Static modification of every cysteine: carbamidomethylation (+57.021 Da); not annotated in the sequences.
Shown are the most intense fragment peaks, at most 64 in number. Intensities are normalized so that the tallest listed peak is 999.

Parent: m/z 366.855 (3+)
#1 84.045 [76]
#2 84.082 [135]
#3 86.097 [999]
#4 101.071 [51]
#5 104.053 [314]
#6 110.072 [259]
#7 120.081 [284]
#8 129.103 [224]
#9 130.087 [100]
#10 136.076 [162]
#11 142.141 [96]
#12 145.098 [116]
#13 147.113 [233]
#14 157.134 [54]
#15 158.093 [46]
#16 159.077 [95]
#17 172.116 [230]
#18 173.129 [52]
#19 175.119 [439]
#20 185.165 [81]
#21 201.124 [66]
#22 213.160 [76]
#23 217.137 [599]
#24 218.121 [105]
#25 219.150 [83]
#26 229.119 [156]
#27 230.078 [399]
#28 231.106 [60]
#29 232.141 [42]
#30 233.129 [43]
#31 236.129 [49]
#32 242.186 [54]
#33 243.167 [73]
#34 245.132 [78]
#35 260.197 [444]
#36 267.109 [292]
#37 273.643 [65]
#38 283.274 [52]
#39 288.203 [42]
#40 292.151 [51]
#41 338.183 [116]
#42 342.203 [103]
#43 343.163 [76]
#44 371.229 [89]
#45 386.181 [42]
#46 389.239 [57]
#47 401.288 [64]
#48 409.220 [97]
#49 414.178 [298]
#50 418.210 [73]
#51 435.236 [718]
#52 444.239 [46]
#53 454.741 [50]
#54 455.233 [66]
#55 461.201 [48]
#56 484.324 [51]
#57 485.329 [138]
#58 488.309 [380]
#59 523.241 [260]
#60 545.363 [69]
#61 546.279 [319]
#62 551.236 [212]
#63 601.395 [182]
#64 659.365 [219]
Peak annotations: 86.097 (Imm-L/I) | 110.072 (Imm-H) | 120.081 (Imm-F) | 136.076 (Imm-Y) | 158.093 (y1-NH3) | 175.119 (y1) | 218.121 (y3 2+) | 267.109 (b2) | 338.183 (y2) | 386.181 (a3) | 414.178 (b3) | 418.210 (y3-NH3) | 435.236 (y3) | 523.241 (a4) | 551.236 (b4)
Proposed peptide: (fo)-THFHIPYR [75%] / T(fo)HFHIPYR [15%]
Source protein: non-specific serine/threonine protein kinase (SMACR_01363, A0A8S8ZYD9) | Residues: 164-171 | Observed mass: 1097.543 Da

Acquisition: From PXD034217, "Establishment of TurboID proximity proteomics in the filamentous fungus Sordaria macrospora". The sample under study is from Sordaria macrospora. The digestion used trypsin. The mass spectrometer was Q Exactive HF. Charge deconvolution was applied to those fragments whose charge was readable.